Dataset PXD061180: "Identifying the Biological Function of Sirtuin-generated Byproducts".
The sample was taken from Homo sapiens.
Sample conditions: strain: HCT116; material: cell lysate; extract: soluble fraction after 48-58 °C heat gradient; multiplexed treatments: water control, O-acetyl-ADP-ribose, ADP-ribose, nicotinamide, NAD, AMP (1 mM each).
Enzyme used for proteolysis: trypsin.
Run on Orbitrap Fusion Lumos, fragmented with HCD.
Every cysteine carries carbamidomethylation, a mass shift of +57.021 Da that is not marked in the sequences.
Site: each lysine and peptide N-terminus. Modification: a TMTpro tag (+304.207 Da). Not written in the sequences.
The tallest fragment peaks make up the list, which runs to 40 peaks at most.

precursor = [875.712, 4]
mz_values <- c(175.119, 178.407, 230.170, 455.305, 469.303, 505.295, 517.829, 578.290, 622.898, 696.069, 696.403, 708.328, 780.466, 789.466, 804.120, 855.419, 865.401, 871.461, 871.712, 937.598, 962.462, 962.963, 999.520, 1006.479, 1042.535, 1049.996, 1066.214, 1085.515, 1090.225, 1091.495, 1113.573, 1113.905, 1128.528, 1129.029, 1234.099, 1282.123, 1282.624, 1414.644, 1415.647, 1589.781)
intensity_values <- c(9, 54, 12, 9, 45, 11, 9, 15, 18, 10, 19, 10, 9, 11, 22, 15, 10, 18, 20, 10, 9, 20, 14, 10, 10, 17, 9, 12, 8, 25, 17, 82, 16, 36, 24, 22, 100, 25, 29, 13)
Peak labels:
  175.119 y1 +R
  578.290 y6
  865.401 y9 +TGE
  1091.495 y11 +PE
  1414.644 y14 +PPE
  962.462 y18^2+
  1128.528 y22^2+
  1282.123 y25^2+ +PPL
  505.295 b2 +AE
  937.598 b3 +K
  469.303 b3^2+
  517.829 b4^2+ +P
  622.898 b6^2+ +PL
  696.069 b14^3+
  871.461 parent-NH3^4+
  696.403 b14^3+ M+1
  871.712 parent-NH3^4+ M+1
  962.963 y18^2+ M+1
  1129.029 y22^2+ M+1
  1415.647 y14 M+1
Sequence: AEKPPLSASSPQQRPPEPETGESAGTSR, probability 90%
Formula: C136[13C]14H245N39[15N]4O52
Backbone bonds with an ion: 10 of 27
Protein match: TSC22 domain family protein 4 (TSC22D4, Q9Y3Q8)
Protein's organism: Homo sapiens